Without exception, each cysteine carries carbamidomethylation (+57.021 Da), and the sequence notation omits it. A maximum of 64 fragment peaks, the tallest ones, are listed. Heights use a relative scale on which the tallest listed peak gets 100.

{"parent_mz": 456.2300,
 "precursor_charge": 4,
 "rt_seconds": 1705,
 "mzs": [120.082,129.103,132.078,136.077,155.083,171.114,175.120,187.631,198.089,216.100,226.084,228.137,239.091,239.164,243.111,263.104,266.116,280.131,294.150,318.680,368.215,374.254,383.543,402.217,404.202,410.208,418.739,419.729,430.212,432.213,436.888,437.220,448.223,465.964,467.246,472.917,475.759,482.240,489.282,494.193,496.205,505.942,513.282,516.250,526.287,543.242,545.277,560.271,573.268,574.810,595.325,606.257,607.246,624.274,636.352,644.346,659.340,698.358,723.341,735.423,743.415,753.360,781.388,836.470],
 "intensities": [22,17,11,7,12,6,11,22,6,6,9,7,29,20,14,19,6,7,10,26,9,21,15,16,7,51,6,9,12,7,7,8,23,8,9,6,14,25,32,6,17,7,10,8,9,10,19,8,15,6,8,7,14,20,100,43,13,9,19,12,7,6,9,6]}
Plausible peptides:
1) NQVAM(ox)NPTNTVFDAKR (confidence 0.99)
Modifications: oxidation on M5
Molecular formula: C76H124N24O26S
Precursor error: +3.8 ppm
Cleavages seen: 10 of 15
From protein: Heat shock cognate 71 kDa protein (HSPA8, P11142)
Position in protein: 57-72
Protein's organism: Homo sapiens
Measured neutral mass: 1820.891 Da
Stretches of unproven order: N1-Q2, V3-N6, A14-K15
Assignments:
120.082	Imm-F
175.120	y1
187.631	y3 2+
226.084	b2-NH3
243.111	b2
318.680	y5 2+
368.215	y6 2+
374.254	y3
383.543	y10 3+
418.739	y7 2+
467.246	y8-NH3 2+
475.759	y8 2+
489.282	y4
526.287	y9 2+
574.810	y10 2+
636.352	y5
735.423	y6
836.470	y7

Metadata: Source organism: Homo sapiens. For digestion, trypsin was used. Acquired with HCD fragmentation.